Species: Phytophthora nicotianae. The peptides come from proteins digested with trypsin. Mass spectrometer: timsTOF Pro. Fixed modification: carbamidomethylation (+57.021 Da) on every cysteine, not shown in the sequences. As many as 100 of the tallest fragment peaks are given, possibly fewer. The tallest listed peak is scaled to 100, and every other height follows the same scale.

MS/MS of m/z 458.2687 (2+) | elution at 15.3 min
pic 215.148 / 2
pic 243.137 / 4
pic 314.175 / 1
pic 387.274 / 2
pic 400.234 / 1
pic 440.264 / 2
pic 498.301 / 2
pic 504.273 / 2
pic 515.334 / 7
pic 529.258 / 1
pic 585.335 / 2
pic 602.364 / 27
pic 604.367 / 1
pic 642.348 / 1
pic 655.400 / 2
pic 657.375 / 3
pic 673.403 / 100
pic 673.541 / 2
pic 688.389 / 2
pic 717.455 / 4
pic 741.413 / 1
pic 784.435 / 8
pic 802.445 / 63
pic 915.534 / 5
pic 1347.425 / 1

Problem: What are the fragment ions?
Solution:
243.137,b2
314.175,b3
387.274,y3
498.301,y4-NH3
515.334,y4
529.258,b5
585.335,y5-NH3
602.364,y5
642.348,b6
655.400,y6-H2O
673.403,y6
741.413,b7
784.435,y7-H2O
802.445,y7
915.534,parent

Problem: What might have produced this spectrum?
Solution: IEASQLVR
Match probability: 99%

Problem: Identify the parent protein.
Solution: Cation-transporting P-type ATPase N-terminal domain-containing protein (L916_05273, W2JFA5), residues 185 to 192; the same sequence is also encoded elsewhere (other genes: 2).

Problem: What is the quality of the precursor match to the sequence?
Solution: m/z (calc) = 458.2665; error = +4.7 ppm.

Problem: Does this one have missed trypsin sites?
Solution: No missed cleavages.

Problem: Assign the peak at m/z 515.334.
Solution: m/z 515.334 is due to y4, that is, the last 4 residues (QLVR), charge 1+.